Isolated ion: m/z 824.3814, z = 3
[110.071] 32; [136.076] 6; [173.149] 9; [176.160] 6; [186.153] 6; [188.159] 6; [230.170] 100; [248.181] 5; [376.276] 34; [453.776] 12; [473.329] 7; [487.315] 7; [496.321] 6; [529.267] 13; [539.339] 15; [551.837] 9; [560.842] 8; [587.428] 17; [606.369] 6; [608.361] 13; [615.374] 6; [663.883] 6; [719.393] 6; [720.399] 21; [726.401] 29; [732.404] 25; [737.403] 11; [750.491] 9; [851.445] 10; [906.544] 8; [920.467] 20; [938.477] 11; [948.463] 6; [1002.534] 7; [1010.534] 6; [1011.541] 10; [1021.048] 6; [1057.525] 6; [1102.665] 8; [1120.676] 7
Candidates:
* [+229.1629]-K[+229.1629]YSS[+79.9663]LTHS[+79.9663]NES[+79.9663]YK[+229.1629] (speculative, 25%)
* [+229.1629]-K[+229.1629]YS[+79.9663]SLTHS[+79.9663]NES[+79.9663]YK[+229.1629] (speculative, 10%)
The peaks do not settle the modification site.
Measured neutral mass: 2470.122 Da
Assignments, assuming the first: y1 = 376.276, y2 = 539.339, b1 = 587.428, b2 = 750.491, y3-H3PO4 = 608.361, y4-H3PO4 = 737.403, y5-H3PO4 = 851.445, b4-H3PO4 = 906.544, b4-H3PO4²⁺ = 453.776, b6-H3PO4 = 1120.676, b6-H3PO4²⁺ = 560.842, Imm-H = 110.071, Imm-Y = 136.076, intact tag = 230.170

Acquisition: organism=Plasmodium falciparum 3D7. The study examines the role of the calcium-dependent phosphatase PP7 in asexual blood-stage Plasmodium falciparum using a rapamycin-inducible DiCre gene disruption line. Schizonts from vehicle (DMSO) and rapamycin-treated PP7-HA:loxP parasites (five replicates each) were pooled into one TMT10plex set for phosphoproteomics, so each run mixes both conditions. Conditions of this sample: strain: 3D7 DiCre PP7-HA:loxP; material: schizonts (saponin-lysed parasite pellet); medium: RPMI 1640 with Albumax II in human erythrocytes; extract: SMOAC phosphopeptide enrichment, basic reversed-phase fractionation; tmt channels: vehicle (DMSO) vs rapamycin-induced PP7 disruption, 5 each; fraction: fraction 4. Peptides were produced with trypsin as the protease. Spectra from Orbitrap Eclipse, fragmentation method HCD.